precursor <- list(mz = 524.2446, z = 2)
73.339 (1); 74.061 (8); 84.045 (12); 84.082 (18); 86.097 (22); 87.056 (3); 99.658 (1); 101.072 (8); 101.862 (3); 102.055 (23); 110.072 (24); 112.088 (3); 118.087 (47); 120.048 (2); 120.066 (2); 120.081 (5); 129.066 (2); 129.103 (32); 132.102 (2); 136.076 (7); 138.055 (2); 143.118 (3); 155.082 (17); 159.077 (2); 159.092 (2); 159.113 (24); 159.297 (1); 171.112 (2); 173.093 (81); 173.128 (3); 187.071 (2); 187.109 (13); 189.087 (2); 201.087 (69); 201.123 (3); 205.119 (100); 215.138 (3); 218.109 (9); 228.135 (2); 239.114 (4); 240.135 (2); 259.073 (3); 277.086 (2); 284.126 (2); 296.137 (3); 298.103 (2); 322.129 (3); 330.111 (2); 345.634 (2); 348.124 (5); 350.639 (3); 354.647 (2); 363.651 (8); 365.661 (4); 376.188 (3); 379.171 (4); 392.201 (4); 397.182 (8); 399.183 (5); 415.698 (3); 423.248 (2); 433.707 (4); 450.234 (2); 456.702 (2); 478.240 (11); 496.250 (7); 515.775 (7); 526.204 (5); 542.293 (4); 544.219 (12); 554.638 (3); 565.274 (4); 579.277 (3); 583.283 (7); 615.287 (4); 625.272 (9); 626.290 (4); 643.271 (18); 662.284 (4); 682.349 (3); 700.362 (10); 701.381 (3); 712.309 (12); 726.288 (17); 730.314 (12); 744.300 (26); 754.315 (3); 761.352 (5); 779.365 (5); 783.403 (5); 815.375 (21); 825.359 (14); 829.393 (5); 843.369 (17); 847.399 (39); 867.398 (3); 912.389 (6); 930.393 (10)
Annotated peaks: 118.087: y1; 205.119: y2; 542.293: y5; 700.362: y7; 847.399: y8; 201.087: b2; 348.124: b3; 322.129: b6^2; 744.300: b7; 843.369: b8; 930.393: b9; 187.109: y2-18; 682.349: y7-18; 783.403: y8-64; 829.393: y8-18; 284.126: b3-64; 330.111: b3-18; 726.288: b7-18; 363.651: b7-18^2; 779.365: b8-64; 825.359: b8-18; 912.389: b9-18; 456.702: b9-18^2; 173.093: a2; 815.375: a8; 159.077: internal GT; 173.128: internal TV-28; 201.123: internal TV; 239.114: internal TH; 259.073: internal EM[+15.9949]-18; 277.086: internal EM[+15.9949]; 296.137: internal GTH; 397.182: internal GTHT; 74.061: immonium T; 84.045: immonium E-18; 102.055: immonium E; 110.072: immonium H
Best candidate: AEM[+15.9949]GTHTVSV (very high, 99%)
PTMs: oxidation on M3
Calculated mass: 1046.4703 Da
Precursor error: +4.2 ppm
Intensity explained: 63%
Source protein: Filamin-A (FLNA, P21333)
Residues: 2205-2214
Order not fixed by the main ion series: A1-E2, G4-T5

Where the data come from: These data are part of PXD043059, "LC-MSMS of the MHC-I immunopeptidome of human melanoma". Organism(s): Homo sapiens. Sample details: extract: MHC class I immunoprecipitated peptides. The peptides were not produced by a protease digestion step. Acquisition instrument: orbitrap.